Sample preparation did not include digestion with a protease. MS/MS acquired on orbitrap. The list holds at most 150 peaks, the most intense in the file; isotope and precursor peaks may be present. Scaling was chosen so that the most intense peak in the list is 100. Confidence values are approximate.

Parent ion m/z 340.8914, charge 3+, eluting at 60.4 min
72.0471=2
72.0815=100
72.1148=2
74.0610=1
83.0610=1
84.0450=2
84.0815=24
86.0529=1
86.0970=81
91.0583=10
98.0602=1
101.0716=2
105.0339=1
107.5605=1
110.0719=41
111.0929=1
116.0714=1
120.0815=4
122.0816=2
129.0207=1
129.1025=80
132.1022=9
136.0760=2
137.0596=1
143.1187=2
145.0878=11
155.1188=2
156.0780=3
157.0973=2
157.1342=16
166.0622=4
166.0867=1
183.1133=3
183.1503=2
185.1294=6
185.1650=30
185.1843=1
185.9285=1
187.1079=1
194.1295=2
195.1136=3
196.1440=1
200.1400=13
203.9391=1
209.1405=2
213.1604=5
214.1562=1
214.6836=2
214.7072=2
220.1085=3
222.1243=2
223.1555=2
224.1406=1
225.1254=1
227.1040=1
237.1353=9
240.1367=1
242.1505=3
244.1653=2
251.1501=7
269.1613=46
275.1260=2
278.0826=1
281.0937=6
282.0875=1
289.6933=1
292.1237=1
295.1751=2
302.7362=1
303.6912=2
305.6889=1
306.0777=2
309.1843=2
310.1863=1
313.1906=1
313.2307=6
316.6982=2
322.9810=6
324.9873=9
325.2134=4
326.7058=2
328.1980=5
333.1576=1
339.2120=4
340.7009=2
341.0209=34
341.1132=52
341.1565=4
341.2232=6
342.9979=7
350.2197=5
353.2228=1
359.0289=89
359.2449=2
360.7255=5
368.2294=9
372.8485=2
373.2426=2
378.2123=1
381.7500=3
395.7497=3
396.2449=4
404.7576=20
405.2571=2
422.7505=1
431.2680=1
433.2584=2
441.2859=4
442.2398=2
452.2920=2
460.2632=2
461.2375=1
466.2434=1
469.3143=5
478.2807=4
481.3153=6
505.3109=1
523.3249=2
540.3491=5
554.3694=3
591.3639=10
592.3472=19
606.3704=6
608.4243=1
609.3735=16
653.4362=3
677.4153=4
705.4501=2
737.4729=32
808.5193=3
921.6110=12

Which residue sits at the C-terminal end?
L/I, leucine or isoleucine.

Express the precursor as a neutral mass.
It comes to 1019.652 Da, via (m/z − 1.00728) × 3.

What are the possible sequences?
VLAKQLVHL, probability 99%

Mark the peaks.
72.0815: imm(V)
84.0450: imm(Q-NH3)
84.0815: imm(K-NH3)
86.0970: imm(L/I)
101.0716: imm(Q)
110.0719: imm(H)
132.1022: y1
157.1342: internal LA-CO
185.1294: internal LA
185.1650: a2
200.1400: internal AK
209.1405: internal VH-CO
213.1604: b2
214.1562: internal QL-CO
237.1353: internal VH
242.1505: internal QL
251.1501: y2-H2O
269.1613: y2
328.1980: internal AKQ
350.2197: y3-H2O
360.7255: y6-NH3++
368.2294: y3
396.2449: y7-NH3++
404.7576: y7++
405.2571: y7++ isotope
441.2859: internal LAKQ
469.3143: internal KQLV
478.2807: internal QLVH
481.3153: y4
523.3249: b5-NH3
540.3491: b5
592.3472: y5-NH3
609.3735: y5
653.4362: b6
737.4729: y6

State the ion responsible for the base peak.
m/z 72.0815: imm(V), the immonium ion of valine.